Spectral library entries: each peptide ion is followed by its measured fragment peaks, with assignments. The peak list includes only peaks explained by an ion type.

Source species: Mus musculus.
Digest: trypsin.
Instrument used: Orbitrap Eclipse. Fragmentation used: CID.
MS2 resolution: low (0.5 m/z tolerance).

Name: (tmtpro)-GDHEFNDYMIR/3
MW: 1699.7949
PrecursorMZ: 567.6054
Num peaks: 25
175.1 7 y1
307.7 44 b3^2
372.2 100 b4^2
419.3 8 y3
445.9 37 b5^2
477.3 27 b2
493.7 6 b6-H2O^2
502.7 7 b6^2
551.3 18 b7-H2O^2
560.4 56 b7^2
561.6 23 parent-H2O^3
582.5 39 y4
586.4 6 a3
612.7 15 y9^2
614.3 19 b3
641.9 15 b8^2
697.3 19 y5
707.3 15 b9^2
743.3 5 b4
764.1 15 b10^2
811.3 46 y6
812.4 6 y6 M+1
958.5 64 y7
959.4 11 y7 M+1
1087.6 14 y8
Est. probability: 0.99